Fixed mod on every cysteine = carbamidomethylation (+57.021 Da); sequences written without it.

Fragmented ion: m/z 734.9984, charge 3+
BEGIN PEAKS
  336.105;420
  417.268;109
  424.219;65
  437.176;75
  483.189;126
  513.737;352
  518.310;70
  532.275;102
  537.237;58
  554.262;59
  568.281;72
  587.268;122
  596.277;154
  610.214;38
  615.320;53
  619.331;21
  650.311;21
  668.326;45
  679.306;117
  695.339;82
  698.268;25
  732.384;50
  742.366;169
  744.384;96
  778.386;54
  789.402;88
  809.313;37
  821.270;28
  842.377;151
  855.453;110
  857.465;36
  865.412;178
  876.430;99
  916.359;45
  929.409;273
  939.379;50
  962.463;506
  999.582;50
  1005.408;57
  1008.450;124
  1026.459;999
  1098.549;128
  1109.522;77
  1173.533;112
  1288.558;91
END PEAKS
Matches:
- GDYFLVGYDFPSYM(+15.99)DAQAK | 0.99
Mods: oxidation on M14
Monoisotopic mass: 2201.9616 Da
Precursor mass error: +5.4 ppm
Matched intensity: 61%
Bonds covered: 10 of 18
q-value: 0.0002
Residues whose order the peaks leave open: G1-F4, G7-Y8, D15-K19
Peak annotations: 532.275 is y5+, 679.306 is y6+, 842.377 is y7+, 929.409 is y8+, 1026.459 is y9+, 513.737 is y9++, 1173.533 is y10+, 587.268 is y10++, 1288.558 is y11+, 483.189 is b4+, 596.277 is b5+, 695.339 is b6+, 865.412 is y8-CH4SO+, 962.463 is y9-CH4SO+, 1008.450 is y9-H2O+, 568.281 is a5+

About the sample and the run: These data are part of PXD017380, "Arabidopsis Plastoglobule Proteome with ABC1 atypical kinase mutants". Material from Arabidopsis thaliana was analysed. Sample details: strain: Col-0; time: 2.5 weeks growth; medium: soil, 16 hour photoperiod. Digestion was done with trypsin. Data acquired on Q Exactive.